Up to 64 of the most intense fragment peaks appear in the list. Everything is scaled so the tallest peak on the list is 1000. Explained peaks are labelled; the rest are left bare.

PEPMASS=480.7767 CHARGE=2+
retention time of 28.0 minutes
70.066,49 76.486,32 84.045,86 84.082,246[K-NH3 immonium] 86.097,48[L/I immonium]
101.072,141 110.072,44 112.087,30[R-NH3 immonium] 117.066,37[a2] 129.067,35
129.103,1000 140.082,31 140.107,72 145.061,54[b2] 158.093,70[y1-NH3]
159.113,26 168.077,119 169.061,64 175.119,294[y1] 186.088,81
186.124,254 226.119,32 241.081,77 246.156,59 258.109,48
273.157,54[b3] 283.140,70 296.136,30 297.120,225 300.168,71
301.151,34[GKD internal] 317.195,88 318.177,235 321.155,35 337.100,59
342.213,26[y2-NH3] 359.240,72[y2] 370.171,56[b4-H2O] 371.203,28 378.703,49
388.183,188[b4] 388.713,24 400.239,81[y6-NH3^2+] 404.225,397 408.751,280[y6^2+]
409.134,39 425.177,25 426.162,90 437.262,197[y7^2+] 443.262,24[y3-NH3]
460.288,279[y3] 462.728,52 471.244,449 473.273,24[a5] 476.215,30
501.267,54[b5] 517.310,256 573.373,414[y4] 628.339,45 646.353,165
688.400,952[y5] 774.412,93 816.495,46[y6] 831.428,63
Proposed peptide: SGKDLTK[+56.0262]R
Confidence: 0.90
PTMs: propionylation on K7
Precursor mass error: -1.2 ppm
Explained intensity: 42%
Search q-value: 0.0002
Source protein: Protein SET (SET, Q01105)
Order not shown by the fragments: none

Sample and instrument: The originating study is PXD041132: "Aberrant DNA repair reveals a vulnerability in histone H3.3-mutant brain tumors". The sample was prepared from Homo sapiens. Sample details: strain: U2OS; material: cells (histone gel bands from total extract). The sample was digested using trypsin. Setup: Q Exactive HF, HCD.